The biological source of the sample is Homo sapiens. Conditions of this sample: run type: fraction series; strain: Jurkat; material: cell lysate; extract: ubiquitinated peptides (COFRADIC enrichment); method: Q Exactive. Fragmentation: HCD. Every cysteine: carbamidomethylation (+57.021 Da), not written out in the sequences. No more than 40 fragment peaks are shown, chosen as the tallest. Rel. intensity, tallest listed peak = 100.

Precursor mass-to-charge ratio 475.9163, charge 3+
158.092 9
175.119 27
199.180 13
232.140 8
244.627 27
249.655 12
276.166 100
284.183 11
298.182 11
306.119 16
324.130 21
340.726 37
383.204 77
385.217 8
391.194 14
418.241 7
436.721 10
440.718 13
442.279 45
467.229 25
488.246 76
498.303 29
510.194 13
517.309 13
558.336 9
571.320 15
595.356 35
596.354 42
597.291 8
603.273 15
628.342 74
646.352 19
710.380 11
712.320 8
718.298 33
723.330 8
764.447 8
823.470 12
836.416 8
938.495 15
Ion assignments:
y1+ +R: 175.119
y2+ +T: 276.166
y3+ +D: 391.194
y4+ +P: 488.246
y4++: 244.627
y5+ +D: 603.273
y6+ +D: 718.298
b4+: 498.303
b4++: 249.655
b5+ +P: 595.356
b5++: 298.182
b7+ +LD: 823.470
b8+ +D: 938.495
y1-NH3+: 158.092
a2+: 199.180
int LRD: 385.217
Putative IDs:
#1 LLRDPLDDPDTR [99%]
Elemental formula: C60H100N18O22 | Calculated monoisotopic mass: 1424.7260 Da | Error: +0.8 ppm | Share of listed intensity explained: 46% | Precursor neutral mass: 1424.727 Da | Order taken from the database: L1-D4